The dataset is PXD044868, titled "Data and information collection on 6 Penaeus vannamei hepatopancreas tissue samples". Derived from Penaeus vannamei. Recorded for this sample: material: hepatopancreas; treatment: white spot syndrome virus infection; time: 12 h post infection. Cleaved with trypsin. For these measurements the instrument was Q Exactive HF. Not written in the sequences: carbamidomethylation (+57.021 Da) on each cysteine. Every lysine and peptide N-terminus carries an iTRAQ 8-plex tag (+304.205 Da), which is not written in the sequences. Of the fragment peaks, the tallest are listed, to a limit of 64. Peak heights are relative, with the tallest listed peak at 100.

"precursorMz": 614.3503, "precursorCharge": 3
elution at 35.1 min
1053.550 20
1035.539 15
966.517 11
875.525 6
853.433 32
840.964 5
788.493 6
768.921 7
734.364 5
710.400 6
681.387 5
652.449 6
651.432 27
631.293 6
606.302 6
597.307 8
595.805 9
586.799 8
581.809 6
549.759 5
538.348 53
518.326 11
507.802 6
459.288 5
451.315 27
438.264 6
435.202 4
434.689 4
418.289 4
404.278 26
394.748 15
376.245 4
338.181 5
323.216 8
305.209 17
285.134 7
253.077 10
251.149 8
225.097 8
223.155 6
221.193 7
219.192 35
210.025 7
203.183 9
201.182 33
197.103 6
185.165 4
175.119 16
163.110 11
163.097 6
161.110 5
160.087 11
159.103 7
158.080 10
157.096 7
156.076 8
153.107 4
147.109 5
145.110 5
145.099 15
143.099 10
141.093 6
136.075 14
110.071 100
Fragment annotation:
imm. H	110.071
imm. Y	136.075
int SH-CO	197.103
int HL-CO	223.155
int SH	225.097
int HL	251.149
int LSH	338.181
y4++	394.748
b1	404.278
y5++	438.264
y1	451.315
b2	518.326
y2	538.348
b8-H2O++	586.799
b8++	595.805
y3	651.432
b3	681.387
y4	788.493
b5	853.433
y5	875.525
b6	966.517
b7-H2O	1035.539
b7	1053.550
Leading candidate: VNYGDLSHLSK
ID confidence: 99%
Matched intensity: 55% | Backbone bonds with an ion: 9 of 10 | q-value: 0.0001 | Precursor neutral mass: 1840.029 Da | Cleavage: one end was not made by the enzyme | Order not shown by the fragments: G4-D5